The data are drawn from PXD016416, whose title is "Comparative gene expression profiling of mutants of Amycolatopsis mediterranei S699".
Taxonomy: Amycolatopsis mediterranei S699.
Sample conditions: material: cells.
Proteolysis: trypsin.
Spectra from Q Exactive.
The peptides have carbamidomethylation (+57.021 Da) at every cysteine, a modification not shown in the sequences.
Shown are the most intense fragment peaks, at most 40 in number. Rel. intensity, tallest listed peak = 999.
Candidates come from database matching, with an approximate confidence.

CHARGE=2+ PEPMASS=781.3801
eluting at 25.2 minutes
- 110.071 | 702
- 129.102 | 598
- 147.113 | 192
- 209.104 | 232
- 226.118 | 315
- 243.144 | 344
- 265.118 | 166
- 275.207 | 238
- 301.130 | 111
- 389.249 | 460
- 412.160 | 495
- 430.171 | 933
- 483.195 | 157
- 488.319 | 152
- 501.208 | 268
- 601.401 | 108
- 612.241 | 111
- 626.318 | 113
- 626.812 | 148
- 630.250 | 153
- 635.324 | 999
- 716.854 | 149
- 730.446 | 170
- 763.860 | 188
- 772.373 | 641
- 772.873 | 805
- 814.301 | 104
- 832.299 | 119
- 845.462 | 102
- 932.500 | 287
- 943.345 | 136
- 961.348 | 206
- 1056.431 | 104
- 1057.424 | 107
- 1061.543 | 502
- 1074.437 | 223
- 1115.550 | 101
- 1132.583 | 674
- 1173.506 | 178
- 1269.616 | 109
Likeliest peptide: EYHAESDELVNKK - high
Modified residues: none
Formula: C67H104N18O25
Precursor mass error: +2.3 ppm
Backbone bonds with an ion: 12 of 12
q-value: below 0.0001
Precursor neutral mass: 1560.746 Da
Order not shown by the fragments: none
Labelled peaks:
- 110.071 | 702 [imm(H)]
- 129.102 | 598 [y1-H2O]
- 147.113 | 192 [y1]
- 209.104 | 232 [internal HA]
- 226.118 | 315 [unassigned]
- 243.144 | 344 [internal NK]
- 265.118 | 166 [a2]
- 275.207 | 238 [y2]
- 301.130 | 111 [internal YH]
- 389.249 | 460 [y3]
- 412.160 | 495 [b3-H2O]
- 430.171 | 933 [b3]
- 483.195 | 157 [b4-H2O]
- 488.319 | 152 [y4]
- 501.208 | 268 [b4]
- 601.401 | 108 [y5]
- 612.241 | 111 [b5-H2O]
- 626.318 | 113 [y11-H2O++]
- 626.812 | 148 [y11-NH3++]
- 630.250 | 153 [b5]
- 635.324 | 999 [y11++]
- 716.854 | 149 [y12++]
- 730.446 | 170 [y6]
- 763.860 | 188 [unassigned]
- 772.373 | 641 [p-H2O++]
- 772.873 | 805 [p-NH3++]
- 814.301 | 104 [b7-H2O]
- 832.299 | 119 [b7]
- 845.462 | 102 [y7]
- 932.500 | 287 [y8]
- 943.345 | 136 [b8-H2O]
- 961.348 | 206 [b8]
- 1056.431 | 104 [b9-H2O]
- 1057.424 | 107 [unassigned]
- 1061.543 | 502 [y9]
- 1074.437 | 223 [b9]
- 1115.550 | 101 [y10-NH3]
- 1132.583 | 674 [y10]
- 1173.506 | 178 [b10]
- 1269.616 | 109 [unassigned]